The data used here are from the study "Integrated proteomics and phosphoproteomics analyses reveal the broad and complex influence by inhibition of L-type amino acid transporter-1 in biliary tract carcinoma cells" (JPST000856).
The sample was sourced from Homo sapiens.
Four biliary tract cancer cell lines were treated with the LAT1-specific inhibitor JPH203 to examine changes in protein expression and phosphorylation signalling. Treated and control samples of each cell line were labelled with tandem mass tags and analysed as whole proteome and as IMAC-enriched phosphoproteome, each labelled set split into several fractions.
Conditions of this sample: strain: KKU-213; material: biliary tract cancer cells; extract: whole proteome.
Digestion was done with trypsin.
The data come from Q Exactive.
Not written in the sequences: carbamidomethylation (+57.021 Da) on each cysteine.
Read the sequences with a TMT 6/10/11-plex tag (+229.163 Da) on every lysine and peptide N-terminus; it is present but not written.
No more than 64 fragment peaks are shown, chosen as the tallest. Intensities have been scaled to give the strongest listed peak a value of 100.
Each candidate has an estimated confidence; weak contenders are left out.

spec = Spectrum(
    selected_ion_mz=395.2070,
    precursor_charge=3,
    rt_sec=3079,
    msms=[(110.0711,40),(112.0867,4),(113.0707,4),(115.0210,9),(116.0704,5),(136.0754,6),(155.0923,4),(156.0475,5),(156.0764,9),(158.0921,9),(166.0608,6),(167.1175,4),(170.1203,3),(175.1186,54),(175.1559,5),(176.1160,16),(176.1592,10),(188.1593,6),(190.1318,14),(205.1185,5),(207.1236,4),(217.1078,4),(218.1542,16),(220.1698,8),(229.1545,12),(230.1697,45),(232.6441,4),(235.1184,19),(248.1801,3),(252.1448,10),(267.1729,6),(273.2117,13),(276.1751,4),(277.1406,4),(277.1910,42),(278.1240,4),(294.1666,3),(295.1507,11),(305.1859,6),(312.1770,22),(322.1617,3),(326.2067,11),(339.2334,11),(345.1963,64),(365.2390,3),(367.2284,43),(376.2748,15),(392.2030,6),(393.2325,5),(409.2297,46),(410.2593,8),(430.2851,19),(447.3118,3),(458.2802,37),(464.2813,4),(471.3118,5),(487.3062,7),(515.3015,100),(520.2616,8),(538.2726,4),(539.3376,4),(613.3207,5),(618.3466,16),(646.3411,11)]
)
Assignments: {"110.0711": "immonium H", "112.0867": "immonium R-17", "158.0921": "y1-17", "175.1186": "y1", "205.1185": "y3^2", "207.1236": "internal PH-28", "230.1697": "whole tag", "235.1184": "internal PH", "294.1666": "y2-18", "295.1507": "y2-17", "312.1770": "y2", "345.1963": "b1", "392.2030": "y3-17", "409.2297": "y3", "430.2851": "a2", "458.2802": "b2", "487.3062": "a3", "515.3015": "b3", "520.2616": "y4-18", "538.2726": "y4", "618.3466": "a4", "646.3411": "b4"}
Plausible peptides:
1) DLGMEPHR: confident
Mods: only the fixed ones
Chemical formula: C47[13C]4H83N14[15N]O15S
Organism: Homo sapiens
Observed mass: 1182.599 Da
Stretches of unproven order: none